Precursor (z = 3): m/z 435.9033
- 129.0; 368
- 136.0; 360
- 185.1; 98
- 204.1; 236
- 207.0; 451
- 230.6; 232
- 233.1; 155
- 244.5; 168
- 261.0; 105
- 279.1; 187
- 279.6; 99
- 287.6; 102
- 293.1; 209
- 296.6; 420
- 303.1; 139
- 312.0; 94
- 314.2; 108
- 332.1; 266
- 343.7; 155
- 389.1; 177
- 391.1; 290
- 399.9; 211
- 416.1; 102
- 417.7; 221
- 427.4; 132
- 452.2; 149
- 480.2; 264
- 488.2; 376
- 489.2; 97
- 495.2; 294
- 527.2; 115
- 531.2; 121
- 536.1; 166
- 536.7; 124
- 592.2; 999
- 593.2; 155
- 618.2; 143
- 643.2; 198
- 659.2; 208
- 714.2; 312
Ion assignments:
| m/z | ion |
|---|---|
| 204.1 | y2 |
| 332.1 | y3 |
| 495.2 | y4 |
| 592.2 | y5 |
| 296.6 | y5^2+ |
| 536.1 | y9^2+ |
| 391.1 | b3 |
| 488.2 | b4 |
| 293.1 | b5^2+ |
| 714.2 | b6 |
| 129.0 | y1-H2O |
| 207.0 | a2 |
| 136.0 | imm. Y |
| 489.2 | b4 M+1 |
| 593.2 | y5 M+1 |
Rank 1: AYRPPEPYKGK
Reliability: 99%
Also possible: none
PTMs: none; Chemical formula: C61H92N16O16; Precursor error: +0.3 ppm; Matched intensity: 57%; Bond coverage: 8 of 10; Protein match: Large ribosomal subunit protein uL6 (rplF, Q0K634); Position in protein: 150-160; Protein's organism: Cupriavidus necator; Neutral mass: 1304.688 Da; Order not shown by the fragments: A1-Y2, G10-K11

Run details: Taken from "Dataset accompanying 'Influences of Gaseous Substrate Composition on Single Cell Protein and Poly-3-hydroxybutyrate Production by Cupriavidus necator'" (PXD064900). Sample source (organism): Cupriavidus necator H16. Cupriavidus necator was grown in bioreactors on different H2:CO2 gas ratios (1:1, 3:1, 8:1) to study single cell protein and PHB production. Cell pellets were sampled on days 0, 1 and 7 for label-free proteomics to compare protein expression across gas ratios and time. The sample: strain: H16 (ATCC 17699); material: cell pellet; medium: defined minimal medium DSM 55 modified. Protease for the digest: trypsin. Measurements were performed with Orbitrap Fusion Lumos as the instrument. Low-resolution MS/MS; allow 0.5 m/z on fragment masses.